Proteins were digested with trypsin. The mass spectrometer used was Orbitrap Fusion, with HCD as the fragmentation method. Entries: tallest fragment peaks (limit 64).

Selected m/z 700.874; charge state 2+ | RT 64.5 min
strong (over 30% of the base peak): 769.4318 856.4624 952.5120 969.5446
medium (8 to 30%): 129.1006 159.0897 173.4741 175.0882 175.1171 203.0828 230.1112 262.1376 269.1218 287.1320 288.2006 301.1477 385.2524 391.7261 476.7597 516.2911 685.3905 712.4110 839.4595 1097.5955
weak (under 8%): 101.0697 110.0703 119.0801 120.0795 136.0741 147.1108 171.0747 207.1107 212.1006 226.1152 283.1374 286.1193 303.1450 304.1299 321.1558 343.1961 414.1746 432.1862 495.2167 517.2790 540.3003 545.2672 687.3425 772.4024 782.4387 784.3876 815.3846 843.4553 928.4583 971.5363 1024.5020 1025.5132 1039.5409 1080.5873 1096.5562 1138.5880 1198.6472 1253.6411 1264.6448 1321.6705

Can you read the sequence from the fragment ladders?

The neutral mass calculated from the precursor m/z 700.874 and charge 2+ is 1399.733 Da.

Starting from water plus a proton (19.018), the y series reads from the C-terminus:
y1 175.1171: +156.0993 = R
y2 288.2006: +113.0835 = L/I
y3 385.2524: +97.0518 = P
y4 516.2911: +131.0387 = M
y6 712.4110: +196.1199 = perhaps P + V (order unknown)
y7 769.4318: +57.0208 = G
y8 856.4624: +87.0306 = S
y9 969.5446: +113.0822 = L/I
y10 1097.5955: +128.0509 = Q
y11 1198.6472: +101.0517 = T
MH+ - last y ion: 202.09 = perhaps A + M, or T + T (order unknown)

Start at 1.007 (a proton) and follow the b series from the N-terminus:
b2 203.0828: +202.0755 = perhaps A + M, or D + S, or T + T (order unknown)
b3 304.1299: +101.0471 = T
b4 432.1862: +128.0563 = Q
b5 545.2672: +113.0810 = L/I

Reading, N- to C-terminus: (202.0755 Da)TQLSG(196.1199 Da)MPLR (unresolved stretches are given as masses). L = Leu or Ile.

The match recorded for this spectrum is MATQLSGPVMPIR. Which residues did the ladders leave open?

202.0755: MA, 202.078 by calculation
196.1199: PV, 196.121 by calculation
Peptide mass: 1399.732 Da (calculated).

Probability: 99%
Identified fragments: {"101.0697": "immonium Q", "175.0882": "a2", "175.1171": "y1", "203.0828": "b2", "212.1006": "internal-TQ-H2O", "230.1112": "internal-TQ", "283.1374": "internal-ATQ-H2O", "286.1193": "b3-H2O", "288.2006": "y2", "301.1477": "internal-ATQ", "304.1299": "b3", "343.1961": "internal-TQL", "385.2524": "y3", "414.1746": "b4-H2O", "432.1862": "b4", "476.7597": "y9-NH3++", "516.2911": "y4", "517.2790": "a5", "540.3003": "y10-H2O++", "545.2672": "b5", "712.4110": "y6", "769.4318": "y7", "856.4624": "y8", "952.5120": "y9-NH3", "969.5446": "y9", "1097.5955": "y10", "1198.6472": "y11"}